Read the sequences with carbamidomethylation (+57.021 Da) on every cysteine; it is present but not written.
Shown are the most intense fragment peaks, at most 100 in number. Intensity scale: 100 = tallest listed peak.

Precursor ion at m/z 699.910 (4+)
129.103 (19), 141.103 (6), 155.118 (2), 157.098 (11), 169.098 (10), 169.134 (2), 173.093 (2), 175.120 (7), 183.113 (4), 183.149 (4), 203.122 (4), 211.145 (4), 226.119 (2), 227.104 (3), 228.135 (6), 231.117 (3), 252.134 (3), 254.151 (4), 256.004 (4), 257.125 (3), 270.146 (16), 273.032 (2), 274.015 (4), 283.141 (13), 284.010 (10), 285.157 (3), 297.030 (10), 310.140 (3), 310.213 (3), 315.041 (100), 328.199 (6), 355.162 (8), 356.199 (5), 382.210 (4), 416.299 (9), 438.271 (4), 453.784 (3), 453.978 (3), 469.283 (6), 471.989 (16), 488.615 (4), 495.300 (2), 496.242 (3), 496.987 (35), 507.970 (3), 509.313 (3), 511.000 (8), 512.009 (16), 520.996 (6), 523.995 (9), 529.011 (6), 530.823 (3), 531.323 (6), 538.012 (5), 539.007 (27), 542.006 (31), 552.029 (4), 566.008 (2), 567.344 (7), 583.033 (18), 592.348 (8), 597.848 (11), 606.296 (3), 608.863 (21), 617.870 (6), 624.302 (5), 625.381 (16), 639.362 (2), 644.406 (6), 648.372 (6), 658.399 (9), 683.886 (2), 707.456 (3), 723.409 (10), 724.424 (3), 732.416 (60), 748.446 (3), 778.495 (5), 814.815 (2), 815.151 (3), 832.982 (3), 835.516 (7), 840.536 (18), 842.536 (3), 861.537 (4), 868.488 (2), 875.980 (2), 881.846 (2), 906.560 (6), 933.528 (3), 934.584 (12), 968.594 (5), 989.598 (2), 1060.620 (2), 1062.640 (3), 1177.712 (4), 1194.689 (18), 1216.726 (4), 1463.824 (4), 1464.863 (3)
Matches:
1. GVAGALRPLVQATVPATPEQPVLDLKR: confident
PTMs: none | Calculated monoisotopic mass: 2795.6021 Da | Matched intensity: 44%
Labelled peaks: a(2) at 129.103, b(2) at 157.098, y(1) at 175.120, b(3) at 228.135, int PAT-H2O at 252.134, int PAT at 270.146, b(4) at 285.157, int PLV at 310.213, a(5) at 328.199, int PEQ at 355.162, b(5) at 356.199, y(3) at 416.299, int PLVQ at 438.271, b(6) at 469.283, y(13)^3+ at 488.615, int PATPE at 496.242, int PLVQA at 509.313, y(4) at 531.323, b(12)^2+ at 567.344, y(10)^2+ at 597.848, b(13)-H2O^2+ at 608.863, b(13)^2+ at 617.870, int PATPEQ at 624.302, b(7) at 625.381, y(11)-H2O^2+ at 639.362, y(5) at 644.406, y(11)^2+ at 648.372, b(14)-H2O^2+ at 658.399, y(12)^2+ at 683.886, y(13)-H2O^2+ at 723.409, y(13)^2+ at 732.416, b(9) at 835.516, y(7) at 840.536, b(10) at 934.584, y(8) at 968.594, b(11) at 1062.640, y(10) at 1194.689, b(13)-H2O at 1216.726, y(13) at 1463.824

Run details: Biological source: Homo sapiens. Digest: trypsin. Ion dissociation was performed by HCD.